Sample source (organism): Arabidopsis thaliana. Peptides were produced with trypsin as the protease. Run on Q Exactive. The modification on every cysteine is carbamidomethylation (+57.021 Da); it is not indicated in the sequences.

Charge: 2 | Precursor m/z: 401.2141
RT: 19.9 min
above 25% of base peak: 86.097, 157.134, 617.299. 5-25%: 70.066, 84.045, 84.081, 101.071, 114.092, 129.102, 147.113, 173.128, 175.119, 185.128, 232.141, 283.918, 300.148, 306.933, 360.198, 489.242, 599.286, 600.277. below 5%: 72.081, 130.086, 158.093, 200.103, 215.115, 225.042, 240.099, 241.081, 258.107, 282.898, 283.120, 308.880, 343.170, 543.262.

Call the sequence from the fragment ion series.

With m/z 401.2141 and charge 2+, the precursor has a neutral mass of 800.414 Da.

y series, read from the C-terminus, beginning at water plus a proton (19.018):
y1 175.119: +156.101 = R
y2 232.141: +57.022 = G
y3 360.198: +128.057 = Q
y4 489.242: +129.044 = E
y5 617.299: +128.057 = Q
Last y ion to MH+: 184.12 = possibly A + L/I (order not shown)

Partial sequence: [184.12]QEQGR.

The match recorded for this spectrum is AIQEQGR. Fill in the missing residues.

Gap 184.12 -> AI (184.121)
Peptide mass: 800.414 Da (calculated).

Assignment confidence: near certain, 99%
Peaks accounted for:
ion	m/z
E-H2O immonium	84.045
L/I immonium	86.097
Q immonium	101.071
a2	157.134
y1-NH3	158.093
y1	175.119
b2	185.128
y2-NH3	215.115
y2	232.141
internal-QE-H2O	240.099
internal-QE	258.107
y5-H2O(2+)	300.148
y3-NH3	343.170
y3	360.198
y4	489.242
y5-H2O	599.286
y5-NH3	600.277
y5	617.299